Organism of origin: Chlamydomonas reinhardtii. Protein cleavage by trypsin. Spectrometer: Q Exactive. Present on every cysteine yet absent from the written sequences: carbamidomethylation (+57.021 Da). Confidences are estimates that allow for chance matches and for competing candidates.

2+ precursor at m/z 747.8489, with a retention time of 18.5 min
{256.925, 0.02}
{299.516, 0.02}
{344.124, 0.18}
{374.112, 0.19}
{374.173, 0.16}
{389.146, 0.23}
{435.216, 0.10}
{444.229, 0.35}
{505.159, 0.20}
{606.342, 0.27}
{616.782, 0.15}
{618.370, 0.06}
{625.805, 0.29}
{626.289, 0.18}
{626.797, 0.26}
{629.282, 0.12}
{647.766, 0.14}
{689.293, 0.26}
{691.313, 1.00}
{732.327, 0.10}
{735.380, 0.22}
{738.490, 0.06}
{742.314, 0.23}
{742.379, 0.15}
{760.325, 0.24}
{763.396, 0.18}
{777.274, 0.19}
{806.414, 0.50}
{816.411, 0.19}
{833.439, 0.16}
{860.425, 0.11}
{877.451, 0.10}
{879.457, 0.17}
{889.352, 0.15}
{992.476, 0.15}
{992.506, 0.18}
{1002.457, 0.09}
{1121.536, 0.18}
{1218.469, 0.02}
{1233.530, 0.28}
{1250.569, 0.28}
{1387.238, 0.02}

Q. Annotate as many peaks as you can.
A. 374.17 b3; 505.16 internal-MEED; 606.34 y5; 616.78 y11-H2O(2+); 689.29 b6; 691.31 y12(2+); 732.33 a7; 735.38 y6; 742.31 b7-H2O; 760.33 b7; 806.41 y7; 860.43 y8-NH3; 877.45 y8; 889.35 b8; 992.48 y9; 1121.54 y10; 1233.53 y11-NH3; 1250.57 y11

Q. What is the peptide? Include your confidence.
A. IMEEDAAEMATKR
Chance of being right: 99%

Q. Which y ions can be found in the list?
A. y5, y6, y7, y8, y9, y10, y11 and y12.

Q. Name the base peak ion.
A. For m/z 691.313, the assignment is y12(2+): the last 12 residues (MEEDAAEMATKR), charge 2+.

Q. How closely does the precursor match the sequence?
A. The expected m/z is 747.8500, making the error -1.4 ppm.

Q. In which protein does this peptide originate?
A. Meiosis-specific nuclear structural protein 1 (CHLRE_17g737100v5, A0A2K3CRG7), residues 234 to 246.